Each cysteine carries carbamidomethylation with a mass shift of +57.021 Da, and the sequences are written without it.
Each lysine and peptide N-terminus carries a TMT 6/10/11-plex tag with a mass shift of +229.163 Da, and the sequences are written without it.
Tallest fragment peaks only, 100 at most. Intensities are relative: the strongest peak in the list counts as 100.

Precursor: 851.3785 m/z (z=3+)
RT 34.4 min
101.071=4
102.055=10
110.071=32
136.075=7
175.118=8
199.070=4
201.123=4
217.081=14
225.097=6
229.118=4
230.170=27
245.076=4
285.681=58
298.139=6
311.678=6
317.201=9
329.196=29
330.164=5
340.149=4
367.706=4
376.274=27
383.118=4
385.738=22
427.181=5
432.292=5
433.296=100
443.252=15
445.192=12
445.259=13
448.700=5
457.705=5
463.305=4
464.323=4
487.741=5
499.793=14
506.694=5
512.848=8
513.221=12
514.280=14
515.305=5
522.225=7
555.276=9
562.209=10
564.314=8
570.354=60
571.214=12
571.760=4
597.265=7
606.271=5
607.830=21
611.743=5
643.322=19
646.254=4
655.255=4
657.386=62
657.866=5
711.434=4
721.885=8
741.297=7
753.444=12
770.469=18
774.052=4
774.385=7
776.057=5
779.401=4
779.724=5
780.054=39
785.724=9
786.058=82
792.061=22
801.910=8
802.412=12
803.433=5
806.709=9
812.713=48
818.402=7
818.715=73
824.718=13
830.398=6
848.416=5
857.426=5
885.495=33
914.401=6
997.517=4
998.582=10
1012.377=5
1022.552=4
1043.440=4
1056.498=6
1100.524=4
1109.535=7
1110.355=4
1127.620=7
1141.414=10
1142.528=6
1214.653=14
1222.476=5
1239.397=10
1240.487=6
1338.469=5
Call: SQS(ph)ESS(ph)DEVSELDLSHGK (prob. 55%) or SQS(ph)ES(ph)SDEVSELDLSHGK (prob. 45%)
Localization is not certain.
Taxon: Danio rerio; Observed mass: 2551.114 Da
Labelled peaks under the best match:
ion	m/z
Imm-Q	101.071
Imm-E	102.055
Imm-H	110.071
int. ES-H2O	199.070
int. LS	201.123
int. ES	217.081
int. SH	225.097
int. EV	229.118
whole tag	230.170
int. DE	245.076
y3²⁺	285.681
b1	317.201
y4²⁺	329.196
int. SEL	330.164
y1	376.274
y5²⁺	385.738
y2	433.296
y6²⁺	443.252
int. EVSE	445.192
b2	445.259
y7²⁺	499.793
b3-H3PO4	514.280
y8²⁺	564.314
y3	570.354
y9²⁺	607.830
b4-H3PO4	643.322
y4	657.386
y11²⁺	721.885
b4	741.297
y5-NH3	753.444
y5	770.469
y12²⁺	779.401
precursor-H3PO4³⁺	818.715
y14-H3PO4²⁺	857.426
y6	885.495
y7	998.582
b7-H3PO4	1012.377
b7	1110.355
y8	1127.620
b8-H3PO4	1141.414
y9	1214.653
b8	1239.397
b9-H3PO4	1240.487
b9	1338.469

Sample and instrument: Organism(s): Danio rerio. Sample details: material: liver; extract: IMAC phosphopeptide enrichment; tmt mix: wild type and elovl6 knockout livers. The protein sample was treated with trypsin for digestion. Precursors were fragmented using HCD; instrument: Q Exactive Plus.